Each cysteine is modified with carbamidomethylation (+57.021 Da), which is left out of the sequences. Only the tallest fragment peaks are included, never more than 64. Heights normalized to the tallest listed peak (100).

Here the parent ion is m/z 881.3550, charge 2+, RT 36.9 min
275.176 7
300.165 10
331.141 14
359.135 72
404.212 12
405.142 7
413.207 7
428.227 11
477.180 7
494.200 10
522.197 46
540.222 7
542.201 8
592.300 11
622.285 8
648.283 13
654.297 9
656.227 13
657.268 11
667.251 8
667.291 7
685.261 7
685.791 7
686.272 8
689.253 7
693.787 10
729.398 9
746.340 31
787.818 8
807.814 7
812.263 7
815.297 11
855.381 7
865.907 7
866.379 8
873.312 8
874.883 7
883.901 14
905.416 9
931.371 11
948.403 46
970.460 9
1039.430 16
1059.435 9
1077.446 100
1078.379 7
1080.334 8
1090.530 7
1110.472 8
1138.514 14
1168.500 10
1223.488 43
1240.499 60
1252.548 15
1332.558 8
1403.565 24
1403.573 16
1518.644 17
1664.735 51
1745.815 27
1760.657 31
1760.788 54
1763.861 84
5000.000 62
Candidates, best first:
1. DGWYYEDSNNNEQK: 99%
Mods: none
Matched intensity: 42%
Protein: D-alanyl-D-alanine ligase-like protein (B3G438)
Residues whose order the peaks leave open: D1-W3, D7-S8, Q13-K14
Peak assignments: 275.176 -> y2; 331.141 -> a3; 359.135 -> b3; 404.212 -> y3; 494.200 -> a4; 522.197 -> b4; 657.268 -> a5; 667.251 -> b5-H2O; 685.261 -> b5; 746.340 -> y6; 931.371 -> y8-NH3; 948.403 -> y8; 1059.435 -> y9-H2O; 1077.446 -> y9; 1223.488 -> y10-NH3; 1240.499 -> y10; 1403.573 -> y11

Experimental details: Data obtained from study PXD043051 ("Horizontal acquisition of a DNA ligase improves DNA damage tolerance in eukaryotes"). Species sampled: Adineta vaga. The sample: material: whole animal soluble protein extract. Digestion of the proteins employed trypsin. Run on timsTOF Pro.